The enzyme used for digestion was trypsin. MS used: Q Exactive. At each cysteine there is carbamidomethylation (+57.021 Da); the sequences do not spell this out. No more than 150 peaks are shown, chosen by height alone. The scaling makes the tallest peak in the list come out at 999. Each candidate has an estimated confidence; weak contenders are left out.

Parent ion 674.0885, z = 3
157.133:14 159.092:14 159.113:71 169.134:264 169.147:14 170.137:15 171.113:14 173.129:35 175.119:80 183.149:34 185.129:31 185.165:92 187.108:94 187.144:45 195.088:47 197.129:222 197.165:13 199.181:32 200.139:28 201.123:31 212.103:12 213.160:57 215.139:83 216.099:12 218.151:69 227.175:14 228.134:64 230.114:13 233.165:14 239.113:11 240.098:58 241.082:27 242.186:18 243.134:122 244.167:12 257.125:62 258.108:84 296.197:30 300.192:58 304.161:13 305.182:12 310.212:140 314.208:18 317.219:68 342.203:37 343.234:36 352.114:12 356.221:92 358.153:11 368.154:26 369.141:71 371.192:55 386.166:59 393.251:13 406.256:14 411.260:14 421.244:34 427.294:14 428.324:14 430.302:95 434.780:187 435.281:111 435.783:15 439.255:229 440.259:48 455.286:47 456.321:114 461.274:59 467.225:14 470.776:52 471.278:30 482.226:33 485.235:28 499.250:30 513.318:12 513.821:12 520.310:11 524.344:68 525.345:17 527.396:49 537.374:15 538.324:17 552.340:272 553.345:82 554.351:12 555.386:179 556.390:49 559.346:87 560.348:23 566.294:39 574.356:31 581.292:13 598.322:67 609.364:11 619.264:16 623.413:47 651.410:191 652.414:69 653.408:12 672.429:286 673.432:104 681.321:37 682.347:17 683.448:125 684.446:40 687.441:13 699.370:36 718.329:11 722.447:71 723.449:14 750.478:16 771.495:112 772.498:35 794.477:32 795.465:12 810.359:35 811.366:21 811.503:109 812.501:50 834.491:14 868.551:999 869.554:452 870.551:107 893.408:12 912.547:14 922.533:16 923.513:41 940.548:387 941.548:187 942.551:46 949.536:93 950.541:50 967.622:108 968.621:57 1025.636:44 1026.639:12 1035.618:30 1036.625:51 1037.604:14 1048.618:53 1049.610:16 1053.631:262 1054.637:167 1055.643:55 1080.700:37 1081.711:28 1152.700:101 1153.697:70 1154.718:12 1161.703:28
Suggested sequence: KITLVQQELVPVLELVAK [99%]
Modified residues: none
Calculated monoisotopic mass: 2019.2344 Da
Intensity explained: 82%
Backbone bonds with an ion: 15 of 17
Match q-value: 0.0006
Precursor neutral mass: 2019.244 Da
Residues whose order the peaks leave open: K1-I2, A17-K18
Explained peaks: 218.151 y2; 317.219 y3; 159.113 y3²⁺; 430.302 y4; 559.346 y5; 672.429 y6; 771.495 y7; 868.551 y8; 434.780 y8²⁺; 967.622 y9; 1080.700 y10; 242.186 b2; 343.234 b3; 456.321 b4; 555.386 b5; 683.448 b6; 811.503 b7; 406.256 b7²⁺; 940.548 b8; 470.776 b8²⁺; 1053.631 b9; 1152.700 b10; 200.139 y2-H2O; 201.123 y2-NH3; 300.192 y3-NH3; 537.374 b5-H2O; 794.477 b7-NH3; 922.533 b8-H2O; 923.513 b8-NH3; 1035.618 b9-H2O; 722.447 b13-H2O²⁺; 428.324 a4; 912.547 a8; 1025.636 a9; 169.134 internal VP-CO; 171.113 internal VA; 185.165 internal LV-CO; 187.144 internal IT-CO; 197.129 internal VP; 213.160 internal LV; 215.139 internal IT; 228.134 internal VQ; 230.114 internal QE-CO; 240.098 internal QE-H2O; 243.134 internal EL; 257.125 internal QQ; 258.108 internal QE; 296.197 internal VPV; 310.212 internal LVP; 314.208 internal TLV; 342.203 internal ELV; 356.221 internal LEL; 368.154 internal QQE-H2O; 371.192 internal QEL; 386.166 internal QQE; 427.294 internal ITLV; 439.255 internal ELVP; 455.286 internal VLEL; 485.235 internal VQQE; 499.250 internal QQEL; 552.340 internal PVLEL; 651.410 internal PVLELV; 170.137 internal VP-CO isotope; 435.281 y8²⁺ isotope; 435.783 y8²⁺ 2nd isotope; 440.259 internal ELVP isotope; 471.278 b8²⁺ isotope; 553.345 internal PVLEL isotope; 554.351 internal PVLEL 2nd isotope; 556.390 b5 isotope; 560.348 y5 isotope; 652.414 internal PVLELV isotope; 673.432 y6 isotope; 684.446 b6 isotope; 772.498 y7 isotope; 812.501 b7 isotope; 869.554 y8 isotope; 870.551 y8 2nd isotope; 941.548 b8 isotope; 942.551 b8 2nd isotope; 968.621 y9 isotope; 1026.639 a9 isotope; 1054.637 b9 isotope; 1055.643 b9 2nd isotope; 1081.711 y10 isotope; 1153.697 b10 isotope
Looks chimeric with: SVLVDFLIGSGLK (2+), giving 187.108 b2; 461.274 y5; 574.356 y6; 687.441 y7; 949.536 y9